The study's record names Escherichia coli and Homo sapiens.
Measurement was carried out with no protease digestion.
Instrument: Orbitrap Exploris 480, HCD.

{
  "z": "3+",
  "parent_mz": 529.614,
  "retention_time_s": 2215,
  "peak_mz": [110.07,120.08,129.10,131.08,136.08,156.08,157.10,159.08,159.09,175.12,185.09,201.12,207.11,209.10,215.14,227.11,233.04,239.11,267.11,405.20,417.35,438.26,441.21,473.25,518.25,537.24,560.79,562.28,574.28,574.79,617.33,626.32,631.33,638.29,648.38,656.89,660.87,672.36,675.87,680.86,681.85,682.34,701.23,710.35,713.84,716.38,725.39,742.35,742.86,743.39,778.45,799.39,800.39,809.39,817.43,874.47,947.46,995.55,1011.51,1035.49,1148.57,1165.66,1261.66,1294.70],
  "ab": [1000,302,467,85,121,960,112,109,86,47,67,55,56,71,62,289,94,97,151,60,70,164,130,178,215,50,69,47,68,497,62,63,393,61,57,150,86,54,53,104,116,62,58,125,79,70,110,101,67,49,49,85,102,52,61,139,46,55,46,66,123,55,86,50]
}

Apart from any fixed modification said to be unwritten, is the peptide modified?
No.

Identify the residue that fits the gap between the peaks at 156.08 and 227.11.
The residue mass of alanine (A) is 71.04, which matches the gap of 71.03.

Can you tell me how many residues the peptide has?
Number of residues: 14.

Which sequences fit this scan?
1. HEVGRTEPELLVAH | 99%

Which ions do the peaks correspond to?
156.08  y1+
227.11  y2+
778.45  y7+
660.87  y12++
725.39  y13++
267.11  b2+
809.39  b7+
405.20  b7++
1035.49  b9+
518.25  b9++
1148.57  b10+
574.79  b10++
1261.66  b11+
631.33  b11++
680.86  b12++
716.38  b13++
209.10  y2-H2O+
562.28  b5-NH3+
672.36  b12-NH3++
239.11  a2+
129.10  int(VG-CO)
157.10  int(VG)
110.07  imm H

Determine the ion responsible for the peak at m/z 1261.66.
The peak at m/z 1261.66 belongs to b11+, i.e. the first 11 residues (HEVGRTEPELL), charge 1+.

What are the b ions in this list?
b2, b7, b9, b10, b11, b12 and b13.